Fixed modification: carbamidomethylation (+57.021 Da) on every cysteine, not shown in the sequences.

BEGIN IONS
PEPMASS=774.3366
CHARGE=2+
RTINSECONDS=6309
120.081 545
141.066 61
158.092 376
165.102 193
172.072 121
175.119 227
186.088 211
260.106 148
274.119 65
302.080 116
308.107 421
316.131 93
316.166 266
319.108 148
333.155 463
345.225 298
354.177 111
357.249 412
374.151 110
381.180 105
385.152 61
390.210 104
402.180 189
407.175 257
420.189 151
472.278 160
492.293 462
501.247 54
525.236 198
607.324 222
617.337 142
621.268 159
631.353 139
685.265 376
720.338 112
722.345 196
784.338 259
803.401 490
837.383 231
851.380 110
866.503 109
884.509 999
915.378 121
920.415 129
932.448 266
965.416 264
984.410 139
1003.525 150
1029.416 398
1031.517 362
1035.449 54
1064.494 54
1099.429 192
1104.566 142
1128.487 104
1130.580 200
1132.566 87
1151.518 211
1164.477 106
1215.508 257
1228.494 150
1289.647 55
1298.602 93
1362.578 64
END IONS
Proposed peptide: NAFSVNMVCGSSM(+15.99)K (secure, 99%)
Chemical formula: C62H102N18O22S3; Intensity explained: 37%; Bond coverage: 9 of 13; Precursor neutral mass: 1546.659 Da; Residues whose order the peaks leave open: N1-A2, G10-S11, S12-K14
Peak annotations:
120.081: immonium F
158.092: a(2)
186.088: b(2)
316.131: b(3)-17
333.155: b(3)
381.180: y(3)
402.180: b(4)-18
420.189: b(4)
501.247: b(5)-18
525.236: y(5)
621.268: y(6)-64
685.265: y(6)
720.338: y(7)-64
784.338: y(7)
851.380: y(8)-64
915.378: y(8)
965.416: y(9)-64
1029.416: y(9)
1064.494: y(10)-64
1128.487: y(10)
1151.518: y(11)-64
1215.508: y(11)
1362.578: y(12)
Likely interfering peptide: GNM(+15.99)EDM(+15.99)DDDFGLR [z=2] - b(2) 172.072, y(1) 175.119, b(3) 319.108, y(3) 345.225, y(4) 492.293, y(5) 607.324, y(6) 722.345, y(8) 984.410

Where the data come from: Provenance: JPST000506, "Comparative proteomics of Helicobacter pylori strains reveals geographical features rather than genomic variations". Sample conditions: organism: Helicobacter pylori. The proteins were cleaved with trypsin.